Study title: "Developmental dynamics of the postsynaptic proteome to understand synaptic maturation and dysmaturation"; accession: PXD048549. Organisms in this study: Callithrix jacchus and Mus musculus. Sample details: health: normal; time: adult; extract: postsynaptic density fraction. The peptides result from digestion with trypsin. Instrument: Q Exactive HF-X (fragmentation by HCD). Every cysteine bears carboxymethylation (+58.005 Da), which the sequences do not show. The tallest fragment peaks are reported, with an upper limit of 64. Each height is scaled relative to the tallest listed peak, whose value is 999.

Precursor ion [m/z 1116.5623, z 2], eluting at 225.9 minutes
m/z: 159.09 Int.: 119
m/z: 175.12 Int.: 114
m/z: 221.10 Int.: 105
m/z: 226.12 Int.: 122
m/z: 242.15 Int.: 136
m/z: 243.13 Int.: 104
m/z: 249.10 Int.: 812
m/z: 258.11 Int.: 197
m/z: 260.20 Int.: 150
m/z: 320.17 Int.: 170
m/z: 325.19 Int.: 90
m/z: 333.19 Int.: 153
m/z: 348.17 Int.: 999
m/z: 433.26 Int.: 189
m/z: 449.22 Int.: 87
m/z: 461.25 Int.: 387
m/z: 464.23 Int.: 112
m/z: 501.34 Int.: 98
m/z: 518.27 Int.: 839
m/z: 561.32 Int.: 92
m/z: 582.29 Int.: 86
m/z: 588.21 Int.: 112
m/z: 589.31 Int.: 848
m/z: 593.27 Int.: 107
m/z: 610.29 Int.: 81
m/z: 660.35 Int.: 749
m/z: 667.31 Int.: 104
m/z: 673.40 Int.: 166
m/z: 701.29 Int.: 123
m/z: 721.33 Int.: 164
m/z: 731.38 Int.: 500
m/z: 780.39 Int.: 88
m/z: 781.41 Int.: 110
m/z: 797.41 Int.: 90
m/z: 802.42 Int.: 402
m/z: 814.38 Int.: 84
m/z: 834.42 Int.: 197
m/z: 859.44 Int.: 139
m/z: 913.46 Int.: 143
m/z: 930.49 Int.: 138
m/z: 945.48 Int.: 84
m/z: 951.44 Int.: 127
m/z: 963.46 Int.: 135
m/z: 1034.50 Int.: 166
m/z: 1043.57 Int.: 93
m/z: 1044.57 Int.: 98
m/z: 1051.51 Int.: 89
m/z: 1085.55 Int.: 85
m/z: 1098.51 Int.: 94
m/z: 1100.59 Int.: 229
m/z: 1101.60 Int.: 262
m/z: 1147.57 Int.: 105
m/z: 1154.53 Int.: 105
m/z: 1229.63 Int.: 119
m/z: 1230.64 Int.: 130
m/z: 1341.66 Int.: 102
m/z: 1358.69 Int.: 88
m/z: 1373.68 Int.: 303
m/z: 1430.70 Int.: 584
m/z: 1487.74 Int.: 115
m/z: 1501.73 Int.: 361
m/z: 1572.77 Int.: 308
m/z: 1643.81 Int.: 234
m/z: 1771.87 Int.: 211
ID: (-17.03)-QHVLGAAAAGPELAELQEMWK - 99%
PTMs: cyclisation to pyroglutamate on the N-terminus; Elemental formula: C100H154N26O30S; Calculated mass: 2231.1045 Da; Precursor error: +2.5 ppm; Explained intensity: 72%; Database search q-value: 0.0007; From protein: Spectrin beta chain (SPTBN2, A0A8I3WMR6); Measured neutral mass: 2231.110 Da; Order not fixed by the main ion series: Q1-H2, P11-E12, W20-K21
Peak labels:
333.19: y2
464.23: y3
593.27: y4
721.33: y5
834.42: y6
963.46: y7
1034.50: y8
1147.57: y9
1373.68: y11
1430.70: y12
1501.73: y13
1572.77: y14
1643.81: y15
1771.87: y17
249.10: b2
348.17: b3
461.25: b4
518.27: b5
589.31: b6
660.35: b7
731.38: b8
802.42: b9
859.44: b10
221.10: a2
320.17: a3
433.26: a4
561.32: a6
226.12: internal AGP
243.13: internal EL
258.11: internal QE
159.09: Imm-W
Probable second peptide in the scan: LAGGNDVGIFVAGIQEGTSAEQEGLQEGDQILK, 3+, precursor 1115.24. Ions: b3 242.15, y2 260.20, y4 501.34, b9 797.41, y8 930.49, y9 1043.57, y10 1100.59, y11 1229.63